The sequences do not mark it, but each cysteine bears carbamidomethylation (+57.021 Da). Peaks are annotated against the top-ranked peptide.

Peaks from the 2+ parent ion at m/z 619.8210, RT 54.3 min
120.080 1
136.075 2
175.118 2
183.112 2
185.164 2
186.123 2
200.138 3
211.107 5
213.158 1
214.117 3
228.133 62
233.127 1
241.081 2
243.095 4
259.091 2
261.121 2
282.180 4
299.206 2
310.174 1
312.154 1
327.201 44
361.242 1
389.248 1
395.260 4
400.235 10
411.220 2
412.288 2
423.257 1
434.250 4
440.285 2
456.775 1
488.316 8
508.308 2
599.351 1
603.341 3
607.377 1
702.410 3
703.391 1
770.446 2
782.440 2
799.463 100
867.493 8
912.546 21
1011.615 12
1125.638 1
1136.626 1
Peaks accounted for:
ion	m/z
y3 +TLK	361.242
y4 +F	508.308
y5 +V	607.377
y6 +Y	770.446
y7 +P	867.493
y7 2+	434.250
b2 +(+42.01)-AE	243.095
F immonium	120.080
Y immonium	136.075
Suggested sequence: (+42.01)-AEEPYVFTLK
How sure: 0.90
Modified residues: acetylation on the N-terminus
Molecular formula: C59H87N11O18
Calculated mass: 1237.6231 Da
Mass error: +3.5 ppm
Backbone bonds with an ion: 6 of 9
Species: Caenorhabditis elegans
Precursor neutral mass: 1237.627 Da

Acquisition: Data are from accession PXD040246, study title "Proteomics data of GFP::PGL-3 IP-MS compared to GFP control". Taxonomy: Caenorhabditis elegans. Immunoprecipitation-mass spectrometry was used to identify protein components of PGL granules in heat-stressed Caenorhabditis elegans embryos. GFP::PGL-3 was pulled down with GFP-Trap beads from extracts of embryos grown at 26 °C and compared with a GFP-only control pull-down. Proteolytic enzyme: trypsin. Instrument and fragmentation method: Orbitrap Exploris 480, HCD.